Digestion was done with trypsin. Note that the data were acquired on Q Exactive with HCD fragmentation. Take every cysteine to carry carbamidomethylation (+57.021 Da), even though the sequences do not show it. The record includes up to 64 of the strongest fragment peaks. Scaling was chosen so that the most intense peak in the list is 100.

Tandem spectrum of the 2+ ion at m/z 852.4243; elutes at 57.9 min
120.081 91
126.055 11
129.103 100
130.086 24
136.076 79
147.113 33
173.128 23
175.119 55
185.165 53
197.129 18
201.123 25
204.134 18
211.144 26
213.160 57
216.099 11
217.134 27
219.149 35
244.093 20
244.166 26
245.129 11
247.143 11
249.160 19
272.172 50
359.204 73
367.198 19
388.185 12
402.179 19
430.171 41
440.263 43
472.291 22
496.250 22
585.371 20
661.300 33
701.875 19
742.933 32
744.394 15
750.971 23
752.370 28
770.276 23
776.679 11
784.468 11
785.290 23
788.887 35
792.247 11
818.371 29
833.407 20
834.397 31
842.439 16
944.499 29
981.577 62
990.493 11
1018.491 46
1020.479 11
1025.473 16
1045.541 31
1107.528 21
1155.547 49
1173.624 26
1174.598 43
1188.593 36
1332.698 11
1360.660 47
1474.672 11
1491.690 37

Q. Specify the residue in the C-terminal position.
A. Arginine, written R.

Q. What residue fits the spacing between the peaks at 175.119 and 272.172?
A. Gap: 97.053 | Match: proline (P) | Residue mass: 97.053

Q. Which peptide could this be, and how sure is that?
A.
* IVMGEETCQALLSPR (confident)

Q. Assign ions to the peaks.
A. 175.12 y1, 185.17 a2, 213.16 b2, 272.17 y2, 359.20 y3, 472.29 y4, 585.37 y5, 784.47 y7, 944.50 y8, 1045.54 y9, 1174.60 y10, 1360.66 y12, 1474.67 y13-NH3, 1491.69 y13

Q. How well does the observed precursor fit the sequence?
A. Theoretical m/z 852.4264; mass error -2.5 ppm.